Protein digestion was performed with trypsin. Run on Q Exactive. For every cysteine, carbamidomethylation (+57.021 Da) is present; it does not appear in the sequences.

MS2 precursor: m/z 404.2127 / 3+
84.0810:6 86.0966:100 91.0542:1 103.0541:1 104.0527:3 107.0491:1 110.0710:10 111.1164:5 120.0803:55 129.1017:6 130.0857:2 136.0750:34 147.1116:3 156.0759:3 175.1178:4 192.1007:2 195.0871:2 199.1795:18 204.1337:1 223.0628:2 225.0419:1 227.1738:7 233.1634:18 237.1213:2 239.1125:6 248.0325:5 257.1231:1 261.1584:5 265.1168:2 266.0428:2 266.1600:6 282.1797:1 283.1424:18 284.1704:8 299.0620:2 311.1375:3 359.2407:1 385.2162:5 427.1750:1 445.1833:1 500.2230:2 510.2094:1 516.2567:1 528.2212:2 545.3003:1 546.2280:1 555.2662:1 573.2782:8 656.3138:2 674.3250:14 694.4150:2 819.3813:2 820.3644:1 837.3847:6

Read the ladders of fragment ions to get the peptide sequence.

The precursor appears at m/z 404.2127 with charge 3+; its neutral mass is 1209.616 Da.

y series, read from the C-terminus, beginning at water plus a proton (19.018):
y1 147.1116: +128.0938 = K
y2 284.1704: +137.0588 = H
y3 385.2162: +101.0458 = T
y4 516.2567: +131.0405 = M
y5 573.2782: +57.0215 = G
y6 674.3250: +101.0468 = T
y7 837.3847: +163.0597 = Y
The whole peptide (MH+) lies 373.24 above the last y ion, matching a gap (residues unknown)

Reading, N- to C-terminus: <gap 373.24>YTGMTHK (unresolved stretches are given as masses).

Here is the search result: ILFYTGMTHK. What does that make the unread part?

373.24 Da is ILF, whose residues add up to 373.237.
Calculated mass 1209.622 Da; observed 1209.616 Da.

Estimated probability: 99%
Ions assigned:
m/z 86.0966: immonium L/I
m/z 120.0803: immonium F
m/z 136.0750: immonium Y
m/z 283.1424: FY-CO internal
m/z 233.1634: LF-CO internal
m/z 199.1795: a2
m/z 674.3250: y6
m/z 110.0710: immonium H
m/z 284.1704: y2
m/z 573.2782: y5
m/z 227.1738: b2
m/z 837.3847: y7
m/z 129.1017: y1-H2O
m/z 266.1600: y2-H2O
m/z 84.0810: immonium K-NH3
m/z 239.1125: TH internal
m/z 385.2162: y3
m/z 261.1584: LF internal
m/z 147.1116: y1
m/z 311.1375: FY internal
m/z 104.0527: immonium M
m/z 819.3813: y7-H2O
m/z 237.1213: YT-CO internal
m/z 656.3138: y6-H2O
m/z 130.0857: y1-NH3
m/z 265.1168: YT internal
m/z 820.3644: y7-NH3
m/z 427.1750: GMTH internal
m/z 516.2567: y4
m/z 555.2662: y5-H2O